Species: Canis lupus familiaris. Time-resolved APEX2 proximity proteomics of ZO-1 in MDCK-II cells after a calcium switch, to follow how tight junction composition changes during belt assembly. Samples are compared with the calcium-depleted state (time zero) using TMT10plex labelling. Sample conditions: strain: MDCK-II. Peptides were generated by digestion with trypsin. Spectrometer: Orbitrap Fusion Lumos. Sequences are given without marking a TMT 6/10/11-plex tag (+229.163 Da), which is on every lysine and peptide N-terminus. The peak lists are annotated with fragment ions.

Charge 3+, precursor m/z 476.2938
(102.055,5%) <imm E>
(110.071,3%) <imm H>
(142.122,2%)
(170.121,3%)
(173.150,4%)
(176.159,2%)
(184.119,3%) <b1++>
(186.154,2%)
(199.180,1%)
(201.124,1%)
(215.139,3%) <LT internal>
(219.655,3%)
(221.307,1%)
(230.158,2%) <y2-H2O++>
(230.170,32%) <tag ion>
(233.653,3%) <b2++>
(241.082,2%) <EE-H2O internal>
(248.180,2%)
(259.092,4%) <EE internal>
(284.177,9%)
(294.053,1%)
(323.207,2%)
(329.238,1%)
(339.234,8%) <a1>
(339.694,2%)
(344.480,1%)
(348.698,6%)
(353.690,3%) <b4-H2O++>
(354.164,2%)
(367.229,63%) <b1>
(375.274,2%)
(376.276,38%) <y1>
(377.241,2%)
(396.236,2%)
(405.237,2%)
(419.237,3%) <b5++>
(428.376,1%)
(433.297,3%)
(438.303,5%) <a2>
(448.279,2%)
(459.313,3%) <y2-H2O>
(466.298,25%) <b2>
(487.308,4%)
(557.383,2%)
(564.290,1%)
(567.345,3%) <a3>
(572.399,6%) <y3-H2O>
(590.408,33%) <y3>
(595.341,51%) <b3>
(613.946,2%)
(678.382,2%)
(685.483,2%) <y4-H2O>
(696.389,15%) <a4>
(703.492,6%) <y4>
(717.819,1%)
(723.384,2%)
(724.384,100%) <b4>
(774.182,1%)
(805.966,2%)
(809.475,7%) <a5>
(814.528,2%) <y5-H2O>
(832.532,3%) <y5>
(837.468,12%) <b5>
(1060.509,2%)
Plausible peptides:
#1 HVEELLTK (high, 99%)
Modified residues: only the fixed ones | Mass error: -0.1 ppm | Share of listed intensity explained: 85% | Bonds covered: 6 of 7 | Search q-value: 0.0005 | Protein match: Nucleoprotein TPR (TPR, A0A8C0Q5N4) | Protein positions: 329-336 | Precursor neutral mass: 1425.860 Da | Order taken from the database: L6-T7